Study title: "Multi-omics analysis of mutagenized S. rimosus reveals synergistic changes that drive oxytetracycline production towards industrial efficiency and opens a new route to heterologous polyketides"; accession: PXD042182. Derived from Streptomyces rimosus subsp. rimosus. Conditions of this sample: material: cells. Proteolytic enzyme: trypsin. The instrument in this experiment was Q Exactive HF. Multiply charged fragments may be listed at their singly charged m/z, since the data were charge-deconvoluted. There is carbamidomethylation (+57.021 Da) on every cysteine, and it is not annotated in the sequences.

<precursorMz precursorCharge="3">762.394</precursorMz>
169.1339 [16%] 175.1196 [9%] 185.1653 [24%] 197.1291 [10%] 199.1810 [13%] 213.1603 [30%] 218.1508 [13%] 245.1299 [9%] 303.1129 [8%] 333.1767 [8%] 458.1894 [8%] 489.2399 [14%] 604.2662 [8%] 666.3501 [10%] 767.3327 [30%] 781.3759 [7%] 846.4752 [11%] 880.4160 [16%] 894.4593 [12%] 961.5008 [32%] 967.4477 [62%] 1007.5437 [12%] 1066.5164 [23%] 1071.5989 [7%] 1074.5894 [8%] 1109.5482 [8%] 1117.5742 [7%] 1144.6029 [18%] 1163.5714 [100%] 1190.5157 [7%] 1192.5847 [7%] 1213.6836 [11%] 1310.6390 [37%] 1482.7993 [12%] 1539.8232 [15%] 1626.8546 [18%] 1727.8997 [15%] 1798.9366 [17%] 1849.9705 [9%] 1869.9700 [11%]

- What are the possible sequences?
  VGVCAATSGPGAIHLLN[+0.9840]GLYDAK [near certain, 99%]

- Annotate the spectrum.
  * 218.1508 = y2
* 303.1129 = internal CAA
* 333.1767 = y3
* 666.3501 = y6
* 781.3759 = y7
* 894.4593 = y8
* 1007.5437 = y9
* 1144.6029 = y10
* 1482.7993 = y14
* 1539.8232 = y15
* 1626.8546 = y16
* 1727.8997 = y17
* 1798.9366 = y18
* 1869.9700 = y19

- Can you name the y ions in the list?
  y2, y3, y6, y7, y8, y9, y10, y14, y15, y16, y17, y18 and y19.

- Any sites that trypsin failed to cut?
  Zero.